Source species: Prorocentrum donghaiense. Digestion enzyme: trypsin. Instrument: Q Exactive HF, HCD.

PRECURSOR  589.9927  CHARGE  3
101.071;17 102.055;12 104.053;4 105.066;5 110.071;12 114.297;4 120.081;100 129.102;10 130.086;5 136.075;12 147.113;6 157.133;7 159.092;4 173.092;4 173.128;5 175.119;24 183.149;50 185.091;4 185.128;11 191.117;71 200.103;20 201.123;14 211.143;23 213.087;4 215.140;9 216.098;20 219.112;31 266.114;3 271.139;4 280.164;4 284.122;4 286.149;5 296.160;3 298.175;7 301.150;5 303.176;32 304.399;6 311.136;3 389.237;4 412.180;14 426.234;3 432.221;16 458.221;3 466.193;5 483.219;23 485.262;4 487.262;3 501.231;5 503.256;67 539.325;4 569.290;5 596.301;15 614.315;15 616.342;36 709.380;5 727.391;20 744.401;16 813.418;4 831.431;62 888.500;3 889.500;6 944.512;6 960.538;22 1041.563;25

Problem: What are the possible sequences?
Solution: ETAQALLPISQIAEQR [firm, 99%]

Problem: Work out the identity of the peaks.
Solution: 101.071 is Imm-Q, 102.055 is a1, 157.133 is int AL-CO, 173.092 is int TA, 173.128 is int IS-CO, 175.119 is y1, 183.149 is int LP-CO, 185.128 is int AL, 200.103 is int AQ, 201.123 is int IS, 211.143 is int LP, 213.087 is b2-H2O, 216.098 is int SQ, 271.139 is int AQA, 280.164 is int PIS-H2O, 284.122 is b3-H2O, 286.149 is y2-NH3, 298.175 is int PIS, 301.150 is int TAQ, 303.176 is y2, 412.180 is b4-H2O, 426.234 is int PISQ, 432.221 is y3, 483.219 is b5-H2O, 501.231 is b5, 503.256 is y4, 596.301 is b6-H2O, 614.315 is b6, 616.342 is y5, 709.380 is b7-H2O, 727.391 is b7, 744.401 is y6, 813.418 is y7-H2O, 831.431 is y7, 944.512 is y8, 1041.563 is y9

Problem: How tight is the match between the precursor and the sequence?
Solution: Calculated m/z: 589.9915; error: +2.0 ppm.